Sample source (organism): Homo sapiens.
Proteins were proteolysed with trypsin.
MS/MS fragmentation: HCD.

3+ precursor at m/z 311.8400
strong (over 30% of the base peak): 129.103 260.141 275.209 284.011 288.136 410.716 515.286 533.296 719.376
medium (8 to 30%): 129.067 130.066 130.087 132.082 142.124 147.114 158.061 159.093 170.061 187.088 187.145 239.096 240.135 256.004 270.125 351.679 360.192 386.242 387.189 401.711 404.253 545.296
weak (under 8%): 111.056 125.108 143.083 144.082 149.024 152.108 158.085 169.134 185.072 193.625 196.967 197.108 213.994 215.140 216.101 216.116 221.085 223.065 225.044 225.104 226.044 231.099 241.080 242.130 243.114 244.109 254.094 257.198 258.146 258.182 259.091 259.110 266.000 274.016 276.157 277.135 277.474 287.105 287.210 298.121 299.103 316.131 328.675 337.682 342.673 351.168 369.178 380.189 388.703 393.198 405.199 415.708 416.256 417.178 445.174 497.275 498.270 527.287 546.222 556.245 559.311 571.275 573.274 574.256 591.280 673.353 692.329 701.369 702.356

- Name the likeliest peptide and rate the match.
  LTWEEKK
Conf.: 0.90

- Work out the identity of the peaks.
  y(1)-H2O+	129.103
y(1)-NH3+	130.087
y(1)+	147.114
imm W	159.093
a(2)+	187.145
y(3)-H2O++	193.625
b(2)+	215.140
y(2)-H2O+	257.198
y(4)-H2O++	258.146
y(2)-NH3+	258.182
internal TW-CO	260.141
internal TW-H2O	270.125
y(2)+	275.209
internal TW	288.136
internal WE-H2O	298.121
internal WE	316.131
y(5)-NH3++	351.679
y(5)++	360.192
internal EEK-H2O	369.178
y(3)-H2O+	386.242
internal EEK	387.189
y(6)-H2O++	401.711
y(3)+	404.253
y(6)++	410.716
internal TWE	417.178
internal WEE	445.174
y(4)-H2O+	515.286
y(4)+	533.296
internal TWEE	546.222
internal WEEK	573.274
y(5)-H2O+	701.369
y(5)-NH3+	702.356
y(5)+	719.376

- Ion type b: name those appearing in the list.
  b2.

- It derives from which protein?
  Protein HEXIM1 (HEXIM1, O94992), residues 170 to 176.

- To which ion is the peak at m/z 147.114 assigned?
  At m/z 147.114 the ion is y(1)+, which denotes the last residue (K), charge 1+.

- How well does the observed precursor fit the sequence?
  Theoretical m/z 311.8395; mass error +1.5 ppm.